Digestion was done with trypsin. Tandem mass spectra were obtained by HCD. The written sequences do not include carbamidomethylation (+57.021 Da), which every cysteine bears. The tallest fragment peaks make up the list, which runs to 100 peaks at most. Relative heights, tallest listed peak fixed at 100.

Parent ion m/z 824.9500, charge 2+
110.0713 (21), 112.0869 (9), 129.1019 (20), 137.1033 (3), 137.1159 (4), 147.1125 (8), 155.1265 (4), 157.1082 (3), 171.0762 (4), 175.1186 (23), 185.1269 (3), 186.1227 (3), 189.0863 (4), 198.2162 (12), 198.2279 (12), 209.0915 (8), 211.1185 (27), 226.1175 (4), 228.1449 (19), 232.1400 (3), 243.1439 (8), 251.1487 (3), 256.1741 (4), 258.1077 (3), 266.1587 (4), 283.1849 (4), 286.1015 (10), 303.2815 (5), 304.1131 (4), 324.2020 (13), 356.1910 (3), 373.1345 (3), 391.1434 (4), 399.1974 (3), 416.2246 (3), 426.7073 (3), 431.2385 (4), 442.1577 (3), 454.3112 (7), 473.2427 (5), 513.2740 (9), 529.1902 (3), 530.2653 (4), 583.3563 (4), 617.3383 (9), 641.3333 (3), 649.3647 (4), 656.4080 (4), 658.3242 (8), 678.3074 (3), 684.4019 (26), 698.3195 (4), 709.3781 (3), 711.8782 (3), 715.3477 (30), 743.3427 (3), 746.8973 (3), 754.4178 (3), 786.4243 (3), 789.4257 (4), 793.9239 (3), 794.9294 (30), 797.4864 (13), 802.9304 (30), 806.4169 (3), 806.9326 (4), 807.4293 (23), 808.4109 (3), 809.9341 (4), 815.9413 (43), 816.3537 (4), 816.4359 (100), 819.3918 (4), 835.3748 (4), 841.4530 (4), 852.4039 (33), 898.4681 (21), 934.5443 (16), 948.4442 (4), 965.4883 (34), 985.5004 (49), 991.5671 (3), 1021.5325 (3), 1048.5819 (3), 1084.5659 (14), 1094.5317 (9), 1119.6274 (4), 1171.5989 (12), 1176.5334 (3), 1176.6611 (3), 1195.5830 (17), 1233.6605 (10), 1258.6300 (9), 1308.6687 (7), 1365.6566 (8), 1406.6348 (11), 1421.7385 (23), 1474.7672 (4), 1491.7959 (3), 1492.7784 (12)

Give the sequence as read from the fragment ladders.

Precursor (2+) at m/z 824.9500: neutral mass 1647.885 Da.

The y-ion series, read from the C-terminus, with a start of 19.018 (water plus a proton):
y1 175.1186: +156.1008 = R
y2 232.1400: +57.0214 = G
y4 416.2246: +184.0846 = perhaps P + S (order unknown)
y5 473.2427: +57.0181 = G
y6 530.2653: +57.0226 = G
y 658.3242: +128.0589 = perhaps Q, or A + G (order unknown)
y 715.3477: +57.0235 = G
y 852.4039: +137.0562 = H
y 965.4883: +113.0844 = L/I
y 1094.5317: +129.0434 = E
y 1195.5830: +101.0513 = T
y 1308.6687: +113.0857 = L/I
y 1421.7385: +113.0698 = L/I
Taking the last y ion from MH+ leaves 227.15 = perhaps A + R, or K + V (order unknown)

The b series goes from the N-terminus, and its starting value is a proton (1.007):
b2 228.1449: +227.1376 = perhaps A + R, or L/I + N, or Q + V (order unknown)
b4 454.3112: +226.1663 = tentatively L/I + L/I
b6 684.4019: +230.0907 = perhaps E + T, or M + V (order unknown)
b7 797.4864: +113.0845 = L/I
b8 934.5443: +137.0579 = H
b9 991.5671: +57.0228 = G
b10 1048.5819: +57.0148 = G
b11 1119.6274: +71.0455 = A
b 1233.6605: +114.0331 = tentatively N, or G + G
b 1474.7672: +241.1067 = a stretch that the mass alone does not identify
How far from the last b ion to MH+ minus water? 156.11 = R

The steps fix <gap 227.1376>LLTELHGGAGG<gap 184.0846>GR, where a mass stands for residues that they leave open. Mass does not tell L from I, so L stands for either.

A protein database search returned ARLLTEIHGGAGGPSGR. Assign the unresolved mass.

227.1376: AR, 227.138 by calculation
184.0846: PS, 184.085 by calculation
Peptide mass: 1647.881 Da (calculated).

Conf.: 0.90
What each peak is: {"imm(H)": 110.0713, "imm(R-NH3)": 112.0869, "y1-H2O+": 157.1082, "y1+": 175.1186, "b2-NH3+": 211.1185, "b2+": 228.1449, "y2+": 232.1400, "int(IH)": 251.1487, "b3-NH3+": 324.2020, "y4-NH3+": 399.1974, "y4+": 416.2246, "y10++": 426.7073, "b4+": 454.3112, "y5+": 473.2427, "y6+": 530.2653, "b13++": 617.3383, "a6+": 656.4080, "y8+": 658.3242, "b6+": 684.4019, "y9-NH3+": 698.3195, "b15++": 709.3781, "y9+": 715.3477, "y16++": 789.4257, "b7+": 797.4864, "prec-H2O++": 815.9413, "prec-NH3++": 816.4359, "y10-NH3+": 835.3748, "y10+": 852.4039, "b8+": 934.5443, "y11+": 965.4883, "b9+": 991.5671, "b10+": 1048.5819, "y12+": 1094.5317, "b11+": 1119.6274, "y13+": 1195.5830, "b13+": 1233.6605, "y14+": 1308.6687, "y15+": 1421.7385, "b16+": 1474.7672}